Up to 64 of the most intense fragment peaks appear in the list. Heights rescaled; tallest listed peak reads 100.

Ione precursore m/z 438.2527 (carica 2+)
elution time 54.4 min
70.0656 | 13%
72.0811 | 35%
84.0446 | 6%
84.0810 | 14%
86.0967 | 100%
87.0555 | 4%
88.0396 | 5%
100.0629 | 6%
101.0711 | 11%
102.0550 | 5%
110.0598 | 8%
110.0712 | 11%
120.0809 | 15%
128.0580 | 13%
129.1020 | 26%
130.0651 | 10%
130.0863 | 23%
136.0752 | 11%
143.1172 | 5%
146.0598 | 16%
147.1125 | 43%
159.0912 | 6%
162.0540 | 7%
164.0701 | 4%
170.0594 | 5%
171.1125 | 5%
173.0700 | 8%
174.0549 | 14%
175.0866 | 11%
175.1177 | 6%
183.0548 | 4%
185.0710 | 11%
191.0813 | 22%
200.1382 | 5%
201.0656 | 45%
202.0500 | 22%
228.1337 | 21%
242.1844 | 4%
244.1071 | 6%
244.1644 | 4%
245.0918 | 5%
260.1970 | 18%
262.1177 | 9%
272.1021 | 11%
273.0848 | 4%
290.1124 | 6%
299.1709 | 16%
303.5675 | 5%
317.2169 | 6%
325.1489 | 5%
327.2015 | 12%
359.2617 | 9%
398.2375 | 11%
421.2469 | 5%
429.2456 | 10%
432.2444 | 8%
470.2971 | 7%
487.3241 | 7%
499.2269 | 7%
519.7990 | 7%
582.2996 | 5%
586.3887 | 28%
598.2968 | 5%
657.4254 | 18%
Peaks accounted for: 72.0811 imm(V); 84.0446 imm(Q-NH3); 84.0810 imm(K-NH3); 86.0967 imm(L/I); 101.0711 imm(Q); 129.1020 y1-H2O; 130.0863 y1-NH3; 143.1172 internal AV-CO; 147.1125 y1; 159.0912 imm(W); 171.1125 internal AV; 191.0813 a1; 200.1382 internal VQ-CO; 228.1337 internal VQ; 242.1844 y2-H2O; 244.1644 y4++; 260.1970 y2; 262.1177 a2; 272.1021 b2-H2O; 290.1124 b2; 299.1709 internal AVQ; 327.2015 internal VQV; 359.2617 y3; 398.2375 internal AVQV; 429.2456 parent-H2O++; 470.2971 y4-NH3; 487.3241 y4; 499.2269 b4-H2O; 586.3887 y5; 598.2968 b5-H2O; 657.4254 y6
Likeliest peptide: W[+31.9898]AVQVIK - 0.90
Formula: C41H66N10O11; Monoisotopic mass: 874.4913 Da; Precursor mass error: -0.5 ppm; Matched intensity: 62%; Backbone bonds with an ion: 6 of 6; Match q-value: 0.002

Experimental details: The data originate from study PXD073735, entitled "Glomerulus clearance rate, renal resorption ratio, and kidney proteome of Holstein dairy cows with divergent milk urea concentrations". In terms of species, the sample is from Bos taurus. Recorded for this sample: strain: German Holstein; material: kidney cortex and medulla; medium: total mixed ration, 15% crude protein. Digestion protease: trypsin. The instrument was Q Exactive HF.